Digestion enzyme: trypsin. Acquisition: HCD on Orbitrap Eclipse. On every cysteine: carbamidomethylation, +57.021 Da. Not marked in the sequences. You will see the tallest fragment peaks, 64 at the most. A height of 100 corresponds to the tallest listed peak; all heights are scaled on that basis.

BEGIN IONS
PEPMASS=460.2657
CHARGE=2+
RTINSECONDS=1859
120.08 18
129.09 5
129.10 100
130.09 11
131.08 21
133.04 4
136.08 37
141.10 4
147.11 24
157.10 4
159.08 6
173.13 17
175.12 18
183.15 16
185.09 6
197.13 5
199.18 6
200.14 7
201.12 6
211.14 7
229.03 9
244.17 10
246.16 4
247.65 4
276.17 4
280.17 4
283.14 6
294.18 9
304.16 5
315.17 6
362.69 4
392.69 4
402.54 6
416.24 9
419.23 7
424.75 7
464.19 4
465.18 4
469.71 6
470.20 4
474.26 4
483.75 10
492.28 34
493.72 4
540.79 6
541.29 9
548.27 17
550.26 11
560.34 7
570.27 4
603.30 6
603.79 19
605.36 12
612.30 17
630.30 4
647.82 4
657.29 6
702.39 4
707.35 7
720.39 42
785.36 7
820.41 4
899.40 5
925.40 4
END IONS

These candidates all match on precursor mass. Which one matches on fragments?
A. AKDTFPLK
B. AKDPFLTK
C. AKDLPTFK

Option C. For the b and y ions, the match counts are 6 for A, 6 for B and 8 for C.

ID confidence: 99%
Peaks accounted for: 120.08 = imm(F), 129.10 = y_1-H2O, 130.09 = y_1-NH3, 147.11 = y_1, 200.14 = b_2, 276.17 = y_2-H2O, 294.18 = y_2, 315.17 = b_3, 416.24 = y_7-NH3 2+, 424.75 = y_7 2+, 474.26 = y_4-H2O, 492.28 = y_4, 605.36 = y_5, 702.39 = y_6-H2O, 720.39 = y_6